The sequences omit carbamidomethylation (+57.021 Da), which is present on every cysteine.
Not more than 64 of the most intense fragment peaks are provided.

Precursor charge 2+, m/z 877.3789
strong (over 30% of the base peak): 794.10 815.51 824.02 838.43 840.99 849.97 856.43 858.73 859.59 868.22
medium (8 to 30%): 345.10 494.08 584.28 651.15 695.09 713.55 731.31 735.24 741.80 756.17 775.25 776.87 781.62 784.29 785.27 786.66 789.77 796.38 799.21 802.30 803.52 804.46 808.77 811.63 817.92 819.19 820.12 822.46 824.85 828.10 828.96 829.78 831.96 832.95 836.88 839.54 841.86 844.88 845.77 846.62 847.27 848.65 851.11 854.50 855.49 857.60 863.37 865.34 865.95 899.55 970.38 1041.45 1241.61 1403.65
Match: GVEINAEAGNM[Dioxidation]EATCR (likely)
Precursor neutral mass: 1752.743 Da
Matched peaks: {"584.28": "b6", "713.55": "b7", "784.29": "b8", "785.27": "b8 13C", "799.21": "y6", "868.22": "precursor-H2O++", "970.38": "y8", "1041.45": "y9", "1241.61": "y11"}

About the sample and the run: Conditions of this sample: organism: Homo sapiens; material: aortic valve tissue extracellular vesicles. Digested with trypsin. The instrument was Orbitrap Fusion Lumos, and the fragmentation method was CID. Low-resolution MS/MS; allow 0.5 m/z on fragment masses.